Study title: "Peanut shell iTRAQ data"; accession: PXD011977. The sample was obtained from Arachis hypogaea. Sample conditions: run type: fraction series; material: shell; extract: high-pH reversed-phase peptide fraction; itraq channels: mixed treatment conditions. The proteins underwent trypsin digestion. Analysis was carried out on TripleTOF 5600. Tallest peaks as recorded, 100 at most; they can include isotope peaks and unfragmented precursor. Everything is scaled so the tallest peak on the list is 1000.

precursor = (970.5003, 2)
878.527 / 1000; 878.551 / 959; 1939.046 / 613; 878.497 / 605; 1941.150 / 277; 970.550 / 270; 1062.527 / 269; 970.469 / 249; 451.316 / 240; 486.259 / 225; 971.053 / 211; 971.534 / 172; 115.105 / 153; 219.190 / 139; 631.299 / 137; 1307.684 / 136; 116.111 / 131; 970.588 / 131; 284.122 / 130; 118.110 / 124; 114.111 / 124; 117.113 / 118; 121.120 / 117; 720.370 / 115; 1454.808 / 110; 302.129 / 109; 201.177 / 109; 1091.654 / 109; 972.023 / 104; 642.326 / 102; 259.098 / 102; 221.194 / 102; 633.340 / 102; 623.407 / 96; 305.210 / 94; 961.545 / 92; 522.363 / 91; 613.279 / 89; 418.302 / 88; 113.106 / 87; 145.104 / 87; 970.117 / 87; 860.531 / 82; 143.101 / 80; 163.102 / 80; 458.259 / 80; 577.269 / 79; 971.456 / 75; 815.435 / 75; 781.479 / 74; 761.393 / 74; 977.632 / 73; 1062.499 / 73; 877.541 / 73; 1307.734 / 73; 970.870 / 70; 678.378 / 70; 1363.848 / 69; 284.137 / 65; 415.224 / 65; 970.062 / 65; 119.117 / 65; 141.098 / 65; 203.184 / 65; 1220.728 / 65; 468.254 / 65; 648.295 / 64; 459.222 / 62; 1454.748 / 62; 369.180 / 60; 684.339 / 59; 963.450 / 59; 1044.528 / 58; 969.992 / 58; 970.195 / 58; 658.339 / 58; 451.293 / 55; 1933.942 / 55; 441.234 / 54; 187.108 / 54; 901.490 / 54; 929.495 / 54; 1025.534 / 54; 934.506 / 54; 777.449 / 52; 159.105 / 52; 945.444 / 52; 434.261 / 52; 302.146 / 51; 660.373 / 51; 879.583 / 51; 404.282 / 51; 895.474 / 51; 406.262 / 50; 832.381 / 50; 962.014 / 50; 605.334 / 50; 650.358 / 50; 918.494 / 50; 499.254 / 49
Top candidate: DSVLAFSENVPGTTAK(itraq8) 99%
Modified residues: an iTRAQ 8-plex tag on K16
Molecular formula: C78[13C]7H138N21[15N]O29
Monoisotopic mass: 1939.0205 Da
Precursor mass error: -17.8 ppm
Bonds covered: 12 of 15
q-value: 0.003
Marked peaks:
- 451.316: y1
- 522.363: y2
- 623.407: y3
- 781.479: y5
- 878.527: y6
- 1091.654: y8
- 1307.734: y10
- 1454.808: y11
- 302.129: b3
- 415.224: b4
- 486.259: b5
- 633.340: b6
- 720.370: b7
- 963.450: b9
- 1062.499: b10
- 860.531: y6-H2O
- 284.122: b3-H2O
- 468.254: b5-H2O
- 945.444: b9-H2O
- 1044.528: b10-H2O
- 605.334: a6
- 962.014: parent-NH3^2+
- 113.106: reporter ion
- 114.111: reporter ion
- 115.105: reporter ion
- 116.111: reporter ion
- 117.113: reporter ion
- 118.110: reporter ion
- 119.117: reporter ion
- 121.120: reporter ion